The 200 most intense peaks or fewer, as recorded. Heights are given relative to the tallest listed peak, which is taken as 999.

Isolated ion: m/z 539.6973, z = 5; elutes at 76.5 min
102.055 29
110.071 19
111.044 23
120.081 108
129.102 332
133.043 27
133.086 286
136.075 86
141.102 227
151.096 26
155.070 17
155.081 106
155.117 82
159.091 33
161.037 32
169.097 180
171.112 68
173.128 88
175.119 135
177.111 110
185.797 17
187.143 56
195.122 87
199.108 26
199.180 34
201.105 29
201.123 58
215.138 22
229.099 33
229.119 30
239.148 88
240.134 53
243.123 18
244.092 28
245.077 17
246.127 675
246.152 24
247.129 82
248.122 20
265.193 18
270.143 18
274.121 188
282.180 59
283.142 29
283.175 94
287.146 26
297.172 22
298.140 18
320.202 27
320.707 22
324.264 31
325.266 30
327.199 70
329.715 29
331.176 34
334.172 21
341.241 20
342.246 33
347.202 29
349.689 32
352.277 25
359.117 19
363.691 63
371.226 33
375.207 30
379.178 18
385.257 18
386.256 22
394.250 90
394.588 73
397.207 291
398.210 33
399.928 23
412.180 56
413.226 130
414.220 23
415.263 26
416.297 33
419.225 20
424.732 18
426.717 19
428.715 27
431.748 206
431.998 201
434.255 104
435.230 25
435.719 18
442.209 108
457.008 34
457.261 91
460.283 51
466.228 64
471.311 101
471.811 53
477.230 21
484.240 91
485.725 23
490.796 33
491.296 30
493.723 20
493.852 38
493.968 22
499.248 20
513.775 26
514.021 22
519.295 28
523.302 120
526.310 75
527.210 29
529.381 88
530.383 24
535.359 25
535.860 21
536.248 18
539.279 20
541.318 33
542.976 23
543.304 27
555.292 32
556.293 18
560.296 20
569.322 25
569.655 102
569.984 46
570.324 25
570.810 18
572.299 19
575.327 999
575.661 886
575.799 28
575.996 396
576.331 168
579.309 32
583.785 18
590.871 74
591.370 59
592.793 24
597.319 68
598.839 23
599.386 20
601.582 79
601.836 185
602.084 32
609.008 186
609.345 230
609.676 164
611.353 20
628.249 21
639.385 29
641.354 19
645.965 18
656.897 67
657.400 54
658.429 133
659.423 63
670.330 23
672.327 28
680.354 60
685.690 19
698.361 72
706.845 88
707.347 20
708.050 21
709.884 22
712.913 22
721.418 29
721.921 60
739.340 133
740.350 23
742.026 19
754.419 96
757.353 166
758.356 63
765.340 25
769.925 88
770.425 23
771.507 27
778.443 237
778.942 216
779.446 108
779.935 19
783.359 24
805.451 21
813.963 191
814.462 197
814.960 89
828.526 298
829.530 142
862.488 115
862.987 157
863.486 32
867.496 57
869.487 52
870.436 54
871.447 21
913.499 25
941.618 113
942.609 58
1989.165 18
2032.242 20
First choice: C[Carbamidomethyl]IPALDSLTPANEDQKIGIEIIKR 99%
PTMs: carbamidomethylation on C1 | Mass error: +2.9 ppm | Organism: Homo sapiens | Precursor neutral mass: 2693.450 Da | Order not fixed by the main ion series: C1-I2, P3-A4, I22-K23
Matched peaks: 102.055 = imm(E) | 133.043 = a1 | 141.102 = int PA-CO | 169.097 = int PA | 171.112 = int IG | 173.128 = int SL-CO | 175.119 = y1 | 187.143 = int LT-CO | 199.108 = int TP | 201.123 = int SL | 215.138 = int LT | 229.119 = int LD | 244.092 = int NE | 245.077 = int ED | 246.127 = a2 | 247.129 = a2 isotope | 265.193 = y4 2+ | 270.143 = int TPA | 274.121 = b2 | 282.180 = int IPA | 320.707 = y5-H2O 2+ | 329.715 = y5 2+ | 359.117 = int NED | 386.256 = y6 2+ | 397.207 = int PALD | 398.210 = int PALD isotope | 399.928 = y10 3+ | 412.180 = int PANE | 416.297 = y3 | 442.209 = b4 | 471.311 = y8 2+ | 471.811 = y8 2+ isotope | 484.240 = int PALDS | 519.295 = y13 3+ | 527.210 = int PANED | 529.381 = y4 | 530.383 = y4 isotope | 535.359 = y9 2+ | 535.860 = y9 2+ isotope | 542.976 = y14 3+ | 555.292 = b5 | 556.293 = b5 isotope | 575.327 = y15 3+ | 575.661 = y15 3+ isotope | 575.996 = y15 3+ 2nd isotope | 576.331 = y15 3+ 3rd isotope | 590.871 = y10-NH3 2+ | 591.370 = y10-NH3 2+ isotope | 597.319 = int PALDSL | 599.386 = y10 2+ | 609.008 = y16 3+ | 609.345 = y16 3+ isotope | 609.676 = y16 3+ 2nd isotope | 656.897 = y11 2+ | 657.400 = y11 2+ isotope | 658.429 = y5 | 670.330 = b6 | 712.913 = y12-NH3 2+ | 721.418 = y12 2+ | 739.340 = b7-H2O | 740.350 = b7-H2O isotope | 757.353 = b7 | 758.356 = b7 isotope | 769.925 = y13-NH3 2+ | 770.425 = y13-NH3 2+ isotope | 771.507 = y6 | 778.443 = y13 2+ | 778.942 = y13 2+ isotope | 779.446 = y13 2+ 2nd isotope | 805.451 = y14-NH3 2+ | 813.963 = y14 2+ | 814.462 = y14 2+ isotope | 814.960 = y14 2+ 2nd isotope | 828.526 = y7 | 829.530 = y7 isotope | 862.488 = y15 2+ | 862.987 = y15 2+ isotope | 863.486 = y15 2+ 2nd isotope | 870.436 = b8 | 871.447 = b8 isotope | 941.618 = y8

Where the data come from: Sample from Homo sapiens. The sample: clinical group: acute myeloid leukemia; method: Q Exactive LC-MS/MS. The peptides result from digestion with trypsin. Ions fragmented via HCD.